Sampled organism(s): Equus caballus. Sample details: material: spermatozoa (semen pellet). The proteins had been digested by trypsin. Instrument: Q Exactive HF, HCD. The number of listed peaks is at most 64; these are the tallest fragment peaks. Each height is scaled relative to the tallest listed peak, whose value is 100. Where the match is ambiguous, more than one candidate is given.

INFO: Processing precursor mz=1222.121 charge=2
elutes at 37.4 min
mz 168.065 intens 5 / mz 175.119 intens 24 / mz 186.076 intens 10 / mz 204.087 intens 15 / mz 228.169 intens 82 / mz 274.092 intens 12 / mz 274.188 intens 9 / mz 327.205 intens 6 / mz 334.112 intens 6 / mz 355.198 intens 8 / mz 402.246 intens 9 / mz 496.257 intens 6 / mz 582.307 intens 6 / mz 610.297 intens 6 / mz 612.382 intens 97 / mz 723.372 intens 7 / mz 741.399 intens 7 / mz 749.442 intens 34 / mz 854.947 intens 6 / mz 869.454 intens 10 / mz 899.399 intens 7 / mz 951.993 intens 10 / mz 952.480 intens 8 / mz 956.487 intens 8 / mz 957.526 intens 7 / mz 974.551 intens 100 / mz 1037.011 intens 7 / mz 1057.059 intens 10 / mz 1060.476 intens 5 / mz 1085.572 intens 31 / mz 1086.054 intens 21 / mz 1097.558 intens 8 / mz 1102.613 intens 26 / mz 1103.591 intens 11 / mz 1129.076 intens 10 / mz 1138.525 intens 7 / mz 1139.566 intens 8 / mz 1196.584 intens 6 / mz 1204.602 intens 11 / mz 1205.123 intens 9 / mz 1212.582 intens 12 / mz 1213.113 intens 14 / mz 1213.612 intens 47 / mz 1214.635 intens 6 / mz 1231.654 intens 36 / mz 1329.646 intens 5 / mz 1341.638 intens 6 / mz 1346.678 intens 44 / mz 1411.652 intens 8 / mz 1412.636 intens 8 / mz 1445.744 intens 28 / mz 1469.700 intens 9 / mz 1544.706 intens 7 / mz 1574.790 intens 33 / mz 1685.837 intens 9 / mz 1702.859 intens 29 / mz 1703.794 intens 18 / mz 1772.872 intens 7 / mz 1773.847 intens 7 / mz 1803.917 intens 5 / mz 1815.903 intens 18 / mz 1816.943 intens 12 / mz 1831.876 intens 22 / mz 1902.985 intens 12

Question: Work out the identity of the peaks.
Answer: 175.119 = y1; 274.188 = y2; 402.246 = y3; 612.382 = y5; 749.442 = y6; 974.551 = y8; 1102.613 = y9; 1231.654 = y10; 1346.678 = y11; 1445.744 = y12; 723.372 = y12²⁺; 1574.790 = y13; 1702.859 = y14; 1815.903 = y15; 1902.985 = y16; 951.993 = y16²⁺; 1057.059 = y18²⁺; 1085.572 = y19²⁺; 1129.076 = y20²⁺; 741.399 = b7; 869.454 = b8; 1097.558 = b10; 1212.582 = b11; 1341.638 = b12; 1469.700 = b13; 1831.876 = b16; 957.526 = y8-NH3; 1214.635 = y10-NH3; 1329.646 = y11-NH3; 1685.837 = y14-NH3; 610.297 = b6-H2O; 1213.113 = p-H2O²⁺; 1213.612 = p-NH3²⁺; 355.198 = int(SGPL)

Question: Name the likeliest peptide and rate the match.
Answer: WSGPLSLQEVDEQPQHPLQVR, firm, 99%

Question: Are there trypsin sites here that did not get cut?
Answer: Zero missed sites.

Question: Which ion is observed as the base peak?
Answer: The identity of the m/z 974.551 peak is y8: the last 8 residues (PQHPLQVR), charge 1+.